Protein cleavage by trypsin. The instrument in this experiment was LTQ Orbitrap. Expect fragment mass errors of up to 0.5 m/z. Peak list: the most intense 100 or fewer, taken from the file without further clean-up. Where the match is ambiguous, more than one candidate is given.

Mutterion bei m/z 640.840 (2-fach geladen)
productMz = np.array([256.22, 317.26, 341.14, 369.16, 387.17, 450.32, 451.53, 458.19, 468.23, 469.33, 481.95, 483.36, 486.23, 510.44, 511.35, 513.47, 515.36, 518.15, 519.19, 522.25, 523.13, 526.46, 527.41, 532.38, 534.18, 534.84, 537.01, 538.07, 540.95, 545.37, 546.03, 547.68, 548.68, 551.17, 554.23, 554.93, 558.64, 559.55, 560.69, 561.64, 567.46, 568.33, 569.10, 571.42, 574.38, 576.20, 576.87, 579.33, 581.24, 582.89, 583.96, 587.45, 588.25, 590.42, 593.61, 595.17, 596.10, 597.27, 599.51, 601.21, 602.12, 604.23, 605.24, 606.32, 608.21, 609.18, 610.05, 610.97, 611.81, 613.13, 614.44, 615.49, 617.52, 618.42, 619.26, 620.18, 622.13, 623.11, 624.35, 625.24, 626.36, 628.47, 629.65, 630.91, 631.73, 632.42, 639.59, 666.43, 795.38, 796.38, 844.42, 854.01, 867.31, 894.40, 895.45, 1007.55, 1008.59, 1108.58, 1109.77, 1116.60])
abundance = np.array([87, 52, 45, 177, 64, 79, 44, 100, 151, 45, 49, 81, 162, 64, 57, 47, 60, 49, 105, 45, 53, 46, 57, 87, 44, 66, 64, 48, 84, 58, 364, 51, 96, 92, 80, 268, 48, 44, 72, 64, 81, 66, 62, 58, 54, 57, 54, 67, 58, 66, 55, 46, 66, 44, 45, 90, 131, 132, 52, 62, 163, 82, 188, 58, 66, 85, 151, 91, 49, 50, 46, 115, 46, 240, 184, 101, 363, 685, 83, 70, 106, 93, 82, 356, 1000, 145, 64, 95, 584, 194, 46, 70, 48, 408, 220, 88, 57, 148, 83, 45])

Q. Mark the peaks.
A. 256.22 is b3-18 | 317.26 is y3 | 369.16 is b4-18 | 387.17 is b4 | 458.19 is a5 | 468.23 is b5-18 | 469.33 is b5-18 M+1 | 486.23 is b5 | 551.17 is y5 | 554.93 is y10^2 | 597.27 is b6-18 | 631.73 is precursor-18^2 | 666.43 is y6 | 795.38 is y7 | 796.38 is y7 M+1 | 894.40 is y8 | 895.45 is y8 M+1 | 1007.55 is y9 | 1008.59 is y9 M+1 | 1108.58 is y10 | 1109.77 is y10 M+1 | 1116.60 is b11-18

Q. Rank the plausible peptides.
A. TATLVEDYAGLK [near certain]

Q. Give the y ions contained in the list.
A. y3, y5, y6, y7, y8, y9 and y10.